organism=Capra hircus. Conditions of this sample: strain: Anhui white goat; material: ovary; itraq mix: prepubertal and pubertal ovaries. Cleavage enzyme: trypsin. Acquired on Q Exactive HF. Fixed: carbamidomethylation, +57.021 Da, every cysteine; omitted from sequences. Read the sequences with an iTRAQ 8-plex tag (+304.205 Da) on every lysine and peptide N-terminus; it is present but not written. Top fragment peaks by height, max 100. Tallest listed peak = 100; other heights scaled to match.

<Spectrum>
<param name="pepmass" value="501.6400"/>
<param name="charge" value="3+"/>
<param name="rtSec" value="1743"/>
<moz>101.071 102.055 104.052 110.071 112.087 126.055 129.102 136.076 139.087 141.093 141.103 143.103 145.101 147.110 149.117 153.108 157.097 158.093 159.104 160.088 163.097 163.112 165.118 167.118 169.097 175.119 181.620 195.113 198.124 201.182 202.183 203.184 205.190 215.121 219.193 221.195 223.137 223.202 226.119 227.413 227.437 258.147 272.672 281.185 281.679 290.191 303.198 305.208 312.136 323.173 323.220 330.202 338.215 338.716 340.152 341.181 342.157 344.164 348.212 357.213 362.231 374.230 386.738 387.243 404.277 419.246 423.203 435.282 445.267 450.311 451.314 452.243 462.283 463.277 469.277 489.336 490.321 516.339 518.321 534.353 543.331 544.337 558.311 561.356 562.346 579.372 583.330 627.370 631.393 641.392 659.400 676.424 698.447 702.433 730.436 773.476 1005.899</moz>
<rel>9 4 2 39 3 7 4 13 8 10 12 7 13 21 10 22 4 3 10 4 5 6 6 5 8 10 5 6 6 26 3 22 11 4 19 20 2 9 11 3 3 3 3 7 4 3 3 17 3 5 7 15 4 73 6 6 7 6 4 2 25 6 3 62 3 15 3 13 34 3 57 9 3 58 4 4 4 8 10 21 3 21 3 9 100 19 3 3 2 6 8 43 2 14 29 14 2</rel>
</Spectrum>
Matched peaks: {"101.07": "imm(Q)", "141.10": "PA-CO internal", "167.12": "PP-CO internal", "169.10": "PA internal", "195.11": "PP internal", "198.12": "PQ-CO internal", "226.12": "PQ internal", "281.68": "y2-NH3 2+", "290.19": "y2 2+", "305.21": "intact tag", "330.20": "y3-NH3 2+", "338.72": "y3 2+", "362.23": "b1", "387.24": "y4 2+", "435.28": "a2", "445.27": "b2-H2O", "451.31": "y1", "463.28": "b2", "534.35": "a3", "544.34": "b3-H2O", "562.35": "b3", "579.37": "y2", "641.39": "b4-H2O", "659.40": "b4", "676.42": "y3", "730.44": "b5", "773.48": "y4"}
Match: GTVPAPPQK (0.99)
Modifications: only the fixed ones | Formula: C54[13C]14H115N17[15N]2O18 | Monoisotopic mass: 1501.9078 Da | Precursor mass error: -6.4 ppm | Explained intensity: 57% | Cleavages seen: 8 of 8 | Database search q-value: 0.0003 | Measured neutral mass: 1501.898 Da | Stretches of unproven order: none